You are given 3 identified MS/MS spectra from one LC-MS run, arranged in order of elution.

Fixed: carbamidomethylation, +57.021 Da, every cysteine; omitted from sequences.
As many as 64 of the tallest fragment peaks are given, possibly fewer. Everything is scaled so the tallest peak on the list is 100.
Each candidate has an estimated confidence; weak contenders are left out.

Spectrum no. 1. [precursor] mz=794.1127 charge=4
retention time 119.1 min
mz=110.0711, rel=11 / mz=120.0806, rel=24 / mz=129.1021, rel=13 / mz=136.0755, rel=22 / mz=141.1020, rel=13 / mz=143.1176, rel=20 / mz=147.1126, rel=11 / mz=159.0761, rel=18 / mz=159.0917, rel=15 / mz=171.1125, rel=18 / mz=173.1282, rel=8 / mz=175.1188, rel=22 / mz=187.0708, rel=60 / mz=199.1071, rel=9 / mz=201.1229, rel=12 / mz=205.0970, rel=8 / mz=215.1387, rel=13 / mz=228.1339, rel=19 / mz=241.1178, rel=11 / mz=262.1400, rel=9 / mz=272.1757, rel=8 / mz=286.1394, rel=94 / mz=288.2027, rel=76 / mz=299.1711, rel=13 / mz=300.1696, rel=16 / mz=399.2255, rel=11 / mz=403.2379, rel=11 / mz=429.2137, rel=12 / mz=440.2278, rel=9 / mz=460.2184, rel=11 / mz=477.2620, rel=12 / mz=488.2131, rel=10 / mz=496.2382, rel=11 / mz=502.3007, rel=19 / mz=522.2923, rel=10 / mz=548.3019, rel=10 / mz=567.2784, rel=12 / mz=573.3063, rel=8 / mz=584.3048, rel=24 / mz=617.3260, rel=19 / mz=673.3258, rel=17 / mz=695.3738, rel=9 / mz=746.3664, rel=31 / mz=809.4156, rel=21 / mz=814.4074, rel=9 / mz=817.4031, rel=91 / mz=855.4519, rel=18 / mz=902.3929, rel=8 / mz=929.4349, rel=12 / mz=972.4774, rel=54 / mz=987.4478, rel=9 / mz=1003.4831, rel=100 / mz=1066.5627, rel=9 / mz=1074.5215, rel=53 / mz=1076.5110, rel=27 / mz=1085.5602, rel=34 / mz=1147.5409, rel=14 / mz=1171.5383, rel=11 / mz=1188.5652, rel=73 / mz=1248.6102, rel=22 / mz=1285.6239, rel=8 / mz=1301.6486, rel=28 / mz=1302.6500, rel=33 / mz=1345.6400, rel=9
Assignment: LWEFPVNNEAGLDDDGSEFHEHIFLDK
ID confidence: high, 90%
Lower-ranked matches: -
Modified residues: none
Precursor mass error: -6.2 ppm
Protein: Small ribosomal subunit protein mS31 (Mrps31, Q61733)
Position in protein: 299-325
Labelled peaks:
mz=110.0711, rel=11, id=imm(H) / mz=120.0806, rel=24, id=imm(F) / mz=129.1021, rel=13, id=y1-H2O / mz=136.0755, rel=22, id=? / mz=141.1020, rel=13, id=? / mz=143.1176, rel=20, id=? / mz=147.1126, rel=11, id=y1 / mz=159.0761, rel=18, id=? / mz=159.0917, rel=15, id=imm(W) / mz=171.1125, rel=18, id=? / mz=173.1282, rel=8, id=? / mz=175.1188, rel=22, id=? / mz=187.0708, rel=60, id=? / mz=199.1071, rel=9, id=? / mz=201.1229, rel=12, id=? / mz=205.0970, rel=8, id=? / mz=215.1387, rel=13, id=? / mz=228.1339, rel=19, id=? / mz=241.1178, rel=11, id=? / mz=262.1400, rel=9, id=y2 / mz=272.1757, rel=8, id=a2 / mz=286.1394, rel=94, id=? / mz=288.2027, rel=76, id=? / mz=299.1711, rel=13, id=? / mz=300.1696, rel=16, id=b2 / mz=399.2255, rel=11, id=? / mz=403.2379, rel=11, id=? / mz=429.2137, rel=12, id=b3 / mz=440.2278, rel=9, id=? / mz=460.2184, rel=11, id=? / mz=477.2620, rel=12, id=? / mz=488.2131, rel=10, id=? / mz=496.2382, rel=11, id=? / mz=502.3007, rel=19, id=? / mz=522.2923, rel=10, id=y4 / mz=548.3019, rel=10, id=? / mz=567.2784, rel=12, id=? / mz=573.3063, rel=8, id=? / mz=584.3048, rel=24, id=y9-H2O²⁺ / mz=617.3260, rel=19, id=? / mz=673.3258, rel=17, id=? / mz=695.3738, rel=9, id=? / mz=746.3664, rel=31, id=? / mz=809.4156, rel=21, id=? / mz=814.4074, rel=9, id=? / mz=817.4031, rel=91, id=? / mz=855.4519, rel=18, id=? / mz=902.3929, rel=8, id=y15²⁺ / mz=929.4349, rel=12, id=? / mz=972.4774, rel=54, id=? / mz=987.4478, rel=9, id=y17²⁺ / mz=1003.4831, rel=100, id=? / mz=1066.5627, rel=9, id=? / mz=1074.5215, rel=53, id=? / mz=1076.5110, rel=27, id=? / mz=1085.5602, rel=34, id=? / mz=1147.5409, rel=14, id=? / mz=1171.5383, rel=11, id=? / mz=1188.5652, rel=73, id=? / mz=1248.6102, rel=22, id=? / mz=1285.6239, rel=8, id=? / mz=1301.6486, rel=28, id=? / mz=1302.6500, rel=33, id=? / mz=1345.6400, rel=9, id=?
Another precursor seems to contribute: ELPTAFDYVEFTR/2 at m/z 794.39, with 175.1188 y1 | 814.4074 y6 | 929.4349 y7 | 1076.5110 y8 | 1147.5409 y9 | 1345.6400 y11

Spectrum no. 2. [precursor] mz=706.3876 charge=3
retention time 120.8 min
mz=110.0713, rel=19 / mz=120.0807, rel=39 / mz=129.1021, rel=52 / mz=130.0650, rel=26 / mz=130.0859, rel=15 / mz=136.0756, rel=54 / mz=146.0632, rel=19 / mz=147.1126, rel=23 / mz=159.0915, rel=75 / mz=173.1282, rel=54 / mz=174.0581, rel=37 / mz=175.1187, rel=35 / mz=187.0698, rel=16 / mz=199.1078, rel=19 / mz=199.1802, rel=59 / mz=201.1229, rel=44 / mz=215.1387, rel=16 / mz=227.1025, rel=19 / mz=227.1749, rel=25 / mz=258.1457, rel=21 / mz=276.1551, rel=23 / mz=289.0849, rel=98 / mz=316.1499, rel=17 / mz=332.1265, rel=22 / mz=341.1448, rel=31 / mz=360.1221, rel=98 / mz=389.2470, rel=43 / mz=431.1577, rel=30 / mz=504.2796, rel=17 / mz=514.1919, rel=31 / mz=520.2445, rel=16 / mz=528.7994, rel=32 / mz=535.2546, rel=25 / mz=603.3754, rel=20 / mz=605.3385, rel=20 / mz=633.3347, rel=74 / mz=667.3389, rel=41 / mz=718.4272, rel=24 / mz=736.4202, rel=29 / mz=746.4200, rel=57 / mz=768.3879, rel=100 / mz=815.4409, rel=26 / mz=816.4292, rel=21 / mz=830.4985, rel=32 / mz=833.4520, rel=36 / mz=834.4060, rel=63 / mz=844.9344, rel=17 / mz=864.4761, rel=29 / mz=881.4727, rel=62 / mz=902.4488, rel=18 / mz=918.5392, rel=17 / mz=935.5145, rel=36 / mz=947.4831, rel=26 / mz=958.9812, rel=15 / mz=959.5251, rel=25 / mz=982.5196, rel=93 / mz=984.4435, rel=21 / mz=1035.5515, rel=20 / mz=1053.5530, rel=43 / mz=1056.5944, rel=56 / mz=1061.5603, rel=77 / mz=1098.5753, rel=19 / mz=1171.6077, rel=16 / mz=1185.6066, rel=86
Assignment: AREYLISLDPENLTLLEK
ID confidence: very high, 99%
Lower-ranked matches: -
Modified residues: none
Precursor mass error: -0.3 ppm
Protein: Peroxisomal carnitine O-octanoyltransferase (Crot, Q9DC50)
Position in protein: 251-268
Labelled peaks:
mz=110.0713, rel=19, id=? / mz=120.0807, rel=39, id=? / mz=129.1021, rel=52, id=y1-H2O / mz=130.0650, rel=26, id=? / mz=130.0859, rel=15, id=y1-NH3 / mz=136.0756, rel=54, id=imm(Y) / mz=146.0632, rel=19, id=? / mz=147.1126, rel=23, id=y1 / mz=159.0915, rel=75, id=? / mz=173.1282, rel=54, id=? / mz=174.0581, rel=37, id=? / mz=175.1187, rel=35, id=? / mz=187.0698, rel=16, id=? / mz=199.1078, rel=19, id=? / mz=199.1802, rel=59, id=? / mz=201.1229, rel=44, id=? / mz=215.1387, rel=16, id=? / mz=227.1025, rel=19, id=? / mz=227.1749, rel=25, id=? / mz=258.1457, rel=21, id=y2-H2O / mz=276.1551, rel=23, id=y2 / mz=289.0849, rel=98, id=? / mz=316.1499, rel=17, id=int(SLD) / mz=332.1265, rel=22, id=? / mz=341.1448, rel=31, id=int(PEN) / mz=360.1221, rel=98, id=? / mz=389.2470, rel=43, id=? / mz=431.1577, rel=30, id=? / mz=504.2796, rel=17, id=? / mz=514.1919, rel=31, id=? / mz=520.2445, rel=16, id=b4 / mz=528.7994, rel=32, id=y9²⁺ / mz=535.2546, rel=25, id=? / mz=603.3754, rel=20, id=y5 / mz=605.3385, rel=20, id=a5 / mz=633.3347, rel=74, id=b5 / mz=667.3389, rel=41, id=? / mz=718.4272, rel=24, id=a6 / mz=736.4202, rel=29, id=? / mz=746.4200, rel=57, id=b6 / mz=768.3879, rel=100, id=? / mz=815.4409, rel=26, id=b7-H2O / mz=816.4292, rel=21, id=b7-NH3 / mz=830.4985, rel=32, id=y7 / mz=833.4520, rel=36, id=b7 / mz=834.4060, rel=63, id=? / mz=844.9344, rel=17, id=? / mz=864.4761, rel=29, id=? / mz=881.4727, rel=62, id=? / mz=902.4488, rel=18, id=? / mz=918.5392, rel=17, id=? / mz=935.5145, rel=36, id=? / mz=947.4831, rel=26, id=? / mz=958.9812, rel=15, id=? / mz=959.5251, rel=25, id=? / mz=982.5196, rel=93, id=? / mz=984.4435, rel=21, id=? / mz=1035.5515, rel=20, id=? / mz=1053.5530, rel=43, id=? / mz=1056.5944, rel=56, id=y9 / mz=1061.5603, rel=77, id=b9 / mz=1098.5753, rel=19, id=? / mz=1171.6077, rel=16, id=y10 / mz=1185.6066, rel=86, id=?

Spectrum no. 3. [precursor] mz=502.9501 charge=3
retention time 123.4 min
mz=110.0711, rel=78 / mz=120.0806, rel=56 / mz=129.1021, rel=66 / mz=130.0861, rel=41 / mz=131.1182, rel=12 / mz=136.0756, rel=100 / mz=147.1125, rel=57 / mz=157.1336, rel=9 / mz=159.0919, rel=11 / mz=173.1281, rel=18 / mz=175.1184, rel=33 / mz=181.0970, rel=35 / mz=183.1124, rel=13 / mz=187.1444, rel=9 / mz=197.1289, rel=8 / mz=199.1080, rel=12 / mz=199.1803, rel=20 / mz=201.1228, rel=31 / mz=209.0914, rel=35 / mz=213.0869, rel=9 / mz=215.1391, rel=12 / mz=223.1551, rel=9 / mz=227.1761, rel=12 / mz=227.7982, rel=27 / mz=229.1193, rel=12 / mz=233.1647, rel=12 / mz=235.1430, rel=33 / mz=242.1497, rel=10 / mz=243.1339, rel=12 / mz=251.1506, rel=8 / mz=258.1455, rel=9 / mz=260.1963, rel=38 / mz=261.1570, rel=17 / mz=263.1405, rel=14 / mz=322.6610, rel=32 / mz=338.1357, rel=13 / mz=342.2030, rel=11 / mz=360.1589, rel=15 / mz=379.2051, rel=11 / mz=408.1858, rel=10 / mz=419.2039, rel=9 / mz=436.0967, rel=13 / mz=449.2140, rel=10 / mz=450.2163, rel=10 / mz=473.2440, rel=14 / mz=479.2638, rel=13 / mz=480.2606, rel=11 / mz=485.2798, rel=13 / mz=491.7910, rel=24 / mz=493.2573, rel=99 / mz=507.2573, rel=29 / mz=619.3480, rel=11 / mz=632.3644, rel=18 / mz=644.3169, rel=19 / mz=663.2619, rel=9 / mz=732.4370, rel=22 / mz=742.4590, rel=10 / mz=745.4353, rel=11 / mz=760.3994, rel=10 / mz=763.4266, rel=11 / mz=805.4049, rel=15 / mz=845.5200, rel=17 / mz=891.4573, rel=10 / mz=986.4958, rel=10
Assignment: QPEAVHLLDMILK
ID confidence: very high, 99%
Lower-ranked matches: -
Modified residues: none
Precursor mass error: +0.6 ppm
Protein: MKIAA0225 protein (Nup205, Q6ZQG1)
Position in protein: 91-103
Labelled peaks:
mz=110.0711, rel=78, id=imm(H) / mz=120.0806, rel=56, id=? / mz=129.1021, rel=66, id=y1-H2O / mz=130.0861, rel=41, id=y1-NH3 / mz=131.1182, rel=12, id=? / mz=136.0756, rel=100, id=? / mz=147.1125, rel=57, id=y1 / mz=157.1336, rel=9, id=? / mz=159.0919, rel=11, id=? / mz=173.1281, rel=18, id=? / mz=175.1184, rel=33, id=? / mz=181.0970, rel=35, id=? / mz=183.1124, rel=13, id=? / mz=187.1444, rel=9, id=y3²⁺ / mz=197.1289, rel=8, id=? / mz=199.1080, rel=12, id=? / mz=199.1803, rel=20, id=int(LL-CO) / mz=201.1228, rel=31, id=int(LD-CO) / mz=209.0914, rel=35, id=b2-NH3 / mz=213.0869, rel=9, id=? / mz=215.1391, rel=12, id=? / mz=223.1551, rel=9, id=int(HL-CO) / mz=227.1761, rel=12, id=int(LL) / mz=227.7982, rel=27, id=? / mz=229.1193, rel=12, id=int(LD) / mz=233.1647, rel=12, id=? / mz=235.1430, rel=33, id=? / mz=242.1497, rel=10, id=? / mz=243.1339, rel=12, id=? / mz=251.1506, rel=8, id=int(HL) / mz=258.1455, rel=9, id=? / mz=260.1963, rel=38, id=y2 / mz=261.1570, rel=17, id=? / mz=263.1405, rel=14, id=? / mz=322.6610, rel=32, id=b6-H2O²⁺ / mz=338.1357, rel=13, id=b3-NH3 / mz=342.2030, rel=11, id=int(LLD) / mz=360.1589, rel=15, id=int(LDM) / mz=379.2051, rel=11, id=b7-H2O²⁺ / mz=408.1858, rel=10, id=b4-H2O / mz=419.2039, rel=9, id=? / mz=436.0967, rel=13, id=? / mz=449.2140, rel=10, id=? / mz=450.2163, rel=10, id=? / mz=473.2440, rel=14, id=int(LLDM) / mz=479.2638, rel=13, id=int(HLLD) / mz=480.2606, rel=11, id=? / mz=485.2798, rel=13, id=? / mz=491.7910, rel=24, id=y8²⁺ / mz=493.2573, rel=99, id=b9-H2O²⁺ / mz=507.2573, rel=29, id=b5-H2O / mz=619.3480, rel=11, id=y5 / mz=632.3644, rel=18, id=y11-H2O²⁺ / mz=644.3169, rel=19, id=b6-H2O / mz=663.2619, rel=9, id=? / mz=732.4370, rel=22, id=y6 / mz=742.4590, rel=10, id=? / mz=745.4353, rel=11, id=? / mz=760.3994, rel=10, id=? / mz=763.4266, rel=11, id=? / mz=805.4049, rel=15, id=? / mz=845.5200, rel=17, id=y7 / mz=891.4573, rel=10, id=? / mz=986.4958, rel=10, id=b9-NH3

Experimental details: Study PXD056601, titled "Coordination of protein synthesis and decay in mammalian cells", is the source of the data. The analysed material came from Mus musculus. Peptides were produced with trypsin as the protease. Spectra were acquired by HCD fragmentation; the instrument was Orbitrap Exploris 480.